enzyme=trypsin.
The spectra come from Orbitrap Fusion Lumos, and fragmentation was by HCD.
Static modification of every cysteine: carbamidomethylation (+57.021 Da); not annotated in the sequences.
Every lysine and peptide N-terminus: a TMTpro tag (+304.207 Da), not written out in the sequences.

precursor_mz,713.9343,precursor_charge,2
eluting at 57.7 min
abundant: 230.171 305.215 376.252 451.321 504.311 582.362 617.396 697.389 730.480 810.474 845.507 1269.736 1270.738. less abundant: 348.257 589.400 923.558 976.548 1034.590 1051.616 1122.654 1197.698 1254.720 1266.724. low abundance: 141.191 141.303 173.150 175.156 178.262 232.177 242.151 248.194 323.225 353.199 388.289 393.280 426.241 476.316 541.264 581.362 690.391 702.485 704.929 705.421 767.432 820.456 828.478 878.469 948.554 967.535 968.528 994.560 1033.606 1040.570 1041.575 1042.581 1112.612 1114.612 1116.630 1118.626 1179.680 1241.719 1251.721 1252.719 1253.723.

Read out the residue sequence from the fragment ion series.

Neutral mass 1425.854 Da (precursor m/z 713.9343, 2+).

We read the y series from the C-terminus, starting from water plus a proton (19.018):
y1 451.321: +432.303 = K(+304.21)
y2 582.362: +131.041 = M
y3 697.389: +115.027 = D
y4 810.474: +113.085 = L/I
y5 923.558: +113.084 = L/I
y6 1051.616: +128.058 = Q
End of the y ladder to MH+: 375.25 = A with the terminal +304.21

b series, N-terminal end first, starting from the mass of a proton (1.007):
b1 376.252: +375.245 = A with the terminal +304.21
b2 504.311: +128.059 = Q
b3 617.396: +113.085 = L/I
b4 730.480: +113.084 = L/I
b5 845.507: +115.027 = D
b6 976.548: +131.041 = M
Mass difference, last b ion to MH+ minus H2O: 432.30 = K(+304.21)

AQLIDMK is the matched peptide, and its calculated mass is 1425.851 Da. The steps do not tell L from I, so the letters chosen there are not shown by the ladders.

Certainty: 99%
Ions assigned:
- 451.321: y_1
- 582.362: y_2
- 697.389: y_3
- 810.474: y_4
- 923.558: y_5
- 1051.616: y_6
- 376.252: b_1
- 504.311: b_2
- 617.396: b_3
- 730.480: b_4
- 845.507: b_5
- 976.548: b_6
- 1033.606: y_6-H2O
- 1034.590: y_6-NH3
- 828.478: b_5-NH3
- 348.257: a_1
- 476.316: a_2
- 589.400: a_3
- 702.485: a_4
- 948.554: a_6
- 704.929: precursor-H2O++
- 705.421: precursor-NH3++
- 242.151: int QL
- 305.215: intact tag